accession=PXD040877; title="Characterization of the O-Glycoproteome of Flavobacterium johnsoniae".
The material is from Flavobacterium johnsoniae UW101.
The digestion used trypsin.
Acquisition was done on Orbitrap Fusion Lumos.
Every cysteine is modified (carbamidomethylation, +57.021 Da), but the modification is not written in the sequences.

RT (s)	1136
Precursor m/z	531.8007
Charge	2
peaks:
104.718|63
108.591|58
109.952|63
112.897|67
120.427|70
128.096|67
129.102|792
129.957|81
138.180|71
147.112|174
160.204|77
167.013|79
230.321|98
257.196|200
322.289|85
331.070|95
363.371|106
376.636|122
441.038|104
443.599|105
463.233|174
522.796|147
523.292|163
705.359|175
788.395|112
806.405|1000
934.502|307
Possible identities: {"KKTLEGMGAK": "99%"}
Mods: none
Share of listed intensity explained: 70%
Backbone bonds with an ion: 5 of 9
Neutral mass: 1061.587 Da
Order taken from the database: L4-E5, G6-A9
Ions assigned: 147.11 = y1, 463.23 = y5, 705.36 = y7, 806.41 = y8, 934.50 = y9, 257.20 = b2, 129.10 = y1-H2O, 788.40 = y8-H2O, 522.80 = precursor-H2O²⁺, 523.29 = precursor-NH3²⁺